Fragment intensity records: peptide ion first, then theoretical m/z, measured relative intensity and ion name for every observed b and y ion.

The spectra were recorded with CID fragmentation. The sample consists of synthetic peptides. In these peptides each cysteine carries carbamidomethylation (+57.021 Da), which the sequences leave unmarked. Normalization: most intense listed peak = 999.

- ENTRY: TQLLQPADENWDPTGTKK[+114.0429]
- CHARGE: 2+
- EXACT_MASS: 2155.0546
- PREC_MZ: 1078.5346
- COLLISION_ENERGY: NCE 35
ProductMz	rel. int.	annotation
343.198	100	b3+
389.251	30	y2+
456.282	80	b4+
490.298	20	y3+
547.320	40	y4+
584.340	110	b5+
648.367	10	y5+
745.420	559	y6+
752.430	20	b7+
786.868	90	y13++
850.897	20	y14++
860.447	100	y7+
867.457	40	b8+
907.439	30	y15++
963.981	80	y16++
996.500	30	b9+
1046.526	60	y8+
1110.543	20	b10+
1160.569	70	y9+
1289.612	130	y10+
1296.622	50	b11+
1404.639	70	y11+
1411.649	170	b12+
1475.676	30	y12+
1572.729	999	y13+
1609.749	20	b14+
1666.771	10	b15+
1700.787	50	y14+
1813.871	20	y15+
1895.913	10	b17+

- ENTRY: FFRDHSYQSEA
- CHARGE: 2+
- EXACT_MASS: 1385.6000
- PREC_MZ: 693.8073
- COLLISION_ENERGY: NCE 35
ProductMz	rel. int.	annotation
306.130	40	y3+
395.685	20	b6++
434.188	40	y4+
451.245	50	b3+
468.688	40	y8++
477.217	60	b7++
541.246	539	b8++
546.739	40	y9++
566.272	100	b4+
584.762	310	b9++
597.251	40	y5+
620.273	30	y10++
649.283	999	b10++
684.284	60	y6+
703.331	140	b5+
790.363	100	b6+
821.342	60	y7+
936.369	50	y8+
953.426	240	b7+
1081.485	140	b8+
1092.470	30	y9+
1168.517	30	b9+

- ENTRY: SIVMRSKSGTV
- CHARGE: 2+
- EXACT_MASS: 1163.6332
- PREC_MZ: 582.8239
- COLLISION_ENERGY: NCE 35
ProductMz	rel. int.	annotation
201.123	230	b2+
219.134	50	y2+
246.145	60	y5++
300.192	120	b3+
363.187	20	y4+
367.711	30	y7++
401.734	30	b7++
431.232	30	b4+
433.232	170	y8++
445.250	170	b8++
473.761	180	b9++
482.766	999	y9++
491.282	40	y5+
524.284	220	b10++
539.308	80	y10++
587.333	50	b5+
674.365	70	b6+
734.416	150	y7+
802.460	659	b7+
865.456	390	y8+
889.492	90	b8+
946.514	190	b9+
964.524	569	y9+

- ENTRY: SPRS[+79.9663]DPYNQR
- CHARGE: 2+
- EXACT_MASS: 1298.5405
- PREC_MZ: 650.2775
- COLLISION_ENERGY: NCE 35
ProductMz	rel. int.	annotation
303.178	30	y2+
341.193	30	b3+
417.220	20	y3+
508.192	30	b4+
558.235	250	y8++
563.222	30	b9++
580.284	10	y4+
606.761	50	y9++
623.219	460	b5+
677.337	999	y5+
792.363	50	y6+
883.335	20	b7+
959.362	90	y7+
997.378	20	b8+
1125.436	30	b9+

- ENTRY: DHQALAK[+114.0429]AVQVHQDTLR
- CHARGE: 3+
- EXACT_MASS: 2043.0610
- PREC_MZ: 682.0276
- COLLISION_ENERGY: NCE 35
ProductMz	rel. int.	annotation
252.642	40	y4++
253.093	599	b2+
283.140	20	b5++
288.203	40	y2+
381.152	300	b3+
385.201	200	y6++
389.251	340	y3+
434.735	200	y7++
439.728	60	b7++
452.189	260	b4+
475.246	40	b8++
498.765	120	y8++
504.278	180	y4+
524.780	80	b9++
548.299	320	y9++
565.273	340	b5+
583.817	240	y10++
588.810	200	b10++
632.336	519	y5+
636.310	340	b6+
638.344	380	b11++
704.886	380	y11++
706.873	180	b12++
740.405	959	y12++
769.395	559	y6+
770.903	260	b13++
796.947	999	y13++
828.416	200	b14++
832.466	959	y14++
868.464	340	y7+
878.448	140	b7+
896.495	919	y15++
935.482	100	b16++
949.485	100	b8+
996.522	260	y8+
1048.553	60	b9+
1095.591	120	y9+
1166.628	80	y10+
1176.612	20	b10+
1275.680	40	b11+

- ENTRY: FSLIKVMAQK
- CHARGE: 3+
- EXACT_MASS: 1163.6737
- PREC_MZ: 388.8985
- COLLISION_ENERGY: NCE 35
ProductMz	rel. int.	annotation
147.113	20	y1+
235.108	230	b2+
239.128	10	y4++
275.171	40	y2+
288.662	40	y5++
295.189	20	b5++
344.723	50	b6++
346.208	60	y3+
348.192	40	b3+
352.710	90	y6++
409.252	270	y7++
461.276	30	b4+
465.794	999	y8++
477.249	70	y4+
509.310	709	y9++
509.791	509	b9++
576.317	70	y5+
589.371	40	b5+
688.439	20	b6+
704.412	40	y6+

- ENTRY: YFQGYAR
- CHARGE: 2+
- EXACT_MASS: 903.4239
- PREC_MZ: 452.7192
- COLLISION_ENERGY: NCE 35
ProductMz	rel. int.	annotation
175.119	30	y1+
246.156	40	y2+
297.653	50	y5++
311.139	420	b2+
371.188	40	y6++
409.219	40	y3+
439.198	200	b3+
466.241	519	y4+
496.219	20	b4+
594.299	999	y5+
659.282	20	b5+
741.368	60	y6+

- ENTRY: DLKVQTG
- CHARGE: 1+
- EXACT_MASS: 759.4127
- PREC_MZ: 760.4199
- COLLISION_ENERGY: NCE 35
ProductMz	rel. int.	annotation
305.146	20	y3+
357.213	180	b3+
404.214	50	y4+
456.282	999	b4+
532.309	230	y5+
584.340	649	b5+
645.393	380	y6+
685.388	519	b6+

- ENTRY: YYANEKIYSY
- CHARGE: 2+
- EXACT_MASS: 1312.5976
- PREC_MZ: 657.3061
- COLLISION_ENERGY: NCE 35
ProductMz	rel. int.	annotation
269.113	400	y2+
327.134	380	b2+
398.171	120	b3+
432.177	150	y3+
494.243	30	y8++
512.214	50	b4+
523.253	30	b8++
545.261	40	y4+
566.769	270	b9++
575.774	50	y9++
641.257	160	b5+
673.356	210	y5+
769.352	70	b6+
802.398	140	y6+
882.436	400	b7+
916.441	310	y7+
987.478	999	y8+
1045.499	689	b8+
1132.531	320	b9+
1150.542	50	y9+

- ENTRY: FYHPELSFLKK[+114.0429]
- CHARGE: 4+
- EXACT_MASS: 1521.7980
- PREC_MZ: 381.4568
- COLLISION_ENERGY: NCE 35
ProductMz	rel. int.	annotation
130.422	20	y2+++
224.603	20	b3++
246.150	10	y5+++
251.671	10	y3++
261.156	50	y1+
273.129	10	b4++
283.845	40	y6+++
311.139	120	b2+
325.205	20	y4++
337.650	80	b5++
359.210	999	y8+++
368.721	100	y5++
389.251	50	y2+
394.192	100	b6++
404.896	90	y9+++
421.557	40	b10+++
425.263	50	y6++
437.708	90	b7++
448.198	490	b3+
459.250	589	y10+++
489.785	999	y7++
502.335	50	y3+
511.243	60	b8++
538.311	330	y8++
567.785	20	b9++
631.832	180	b10++
649.403	10	y4+
674.293	40	b5+
736.435	10	y5+
787.377	30	b6+
874.409	20	b7+

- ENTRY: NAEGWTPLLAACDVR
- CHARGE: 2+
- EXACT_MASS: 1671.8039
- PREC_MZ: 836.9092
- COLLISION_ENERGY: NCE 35
ProductMz	rel. int.	annotation
274.187	30	y2+
315.130	30	b3+
372.151	20	b4+
389.214	10	y3+
507.774	10	y9++
549.245	80	y4+
558.231	100	b5+
620.282	180	y5+
659.278	180	b6+
691.319	240	y6+
744.369	110	y13++
779.888	30	y14++
804.403	100	y7+
869.415	20	b8+
917.487	20	y8+
982.499	70	b9+
1014.540	999	y9+
1053.536	70	b10+
1115.588	579	y10+
1124.573	40	b11+
1284.604	20	b12+
1301.667	70	y11+
1358.688	150	y12+
1399.631	30	b13+
1487.731	10	y13+
1498.699	20	b14+

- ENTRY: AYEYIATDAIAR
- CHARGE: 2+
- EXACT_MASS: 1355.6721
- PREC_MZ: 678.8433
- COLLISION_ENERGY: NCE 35
ProductMz	rel. int.	annotation
235.108	80	b2+
246.156	120	y2+
359.240	90	y3+
364.150	100	b3+
430.277	120	y4+
497.272	10	y9++
527.214	230	b4+
545.304	250	y5+
561.793	60	y10++
640.298	519	b5+
643.325	30	y11++
646.352	529	y6+
711.335	290	b6+
717.389	999	y7+
812.383	160	b7+
830.473	380	y8+
927.409	80	b8+
993.536	310	y9+
998.447	120	b9+
1111.531	190	b10+
1122.579	120	y10+
1182.568	100	b11+

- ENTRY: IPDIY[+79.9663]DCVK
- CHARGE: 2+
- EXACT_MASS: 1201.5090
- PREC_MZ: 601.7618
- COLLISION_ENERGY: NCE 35
ProductMz	rel. int.	annotation
261.123	10	y4++
326.171	30	b3+
406.212	30	y3+
439.255	20	b4+
496.693	30	y7++
521.239	10	y4+
545.220	999	y8++
682.285	30	b5+
764.268	90	y5+
797.312	30	b6+
877.353	40	y6+
992.379	110	y7+
1056.411	30	b8+
1089.432	40	y8+

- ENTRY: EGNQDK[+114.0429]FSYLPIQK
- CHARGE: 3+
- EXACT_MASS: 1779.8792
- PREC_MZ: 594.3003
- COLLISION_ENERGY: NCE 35
ProductMz	rel. int.	annotation
243.158	40	y4++
275.171	30	y2+
299.700	50	y5++
301.114	10	b3+
381.231	60	y6++
388.255	20	y3+
393.672	30	b6++
424.747	120	y7++
429.173	40	b4+
467.207	70	b7++
485.308	999	y4+
498.282	150	y8++
510.723	100	b8++
544.200	60	b5+
598.392	80	y5+
619.351	90	y9++
648.796	130	b10++
676.864	90	y10++
740.893	20	y11++
753.865	20	b12++
761.456	430	y6+
786.338	60	b6+
797.915	30	y12++
817.894	70	b13++
848.488	380	y7+
933.406	50	b7+
995.556	50	y8+
1020.438	10	b8+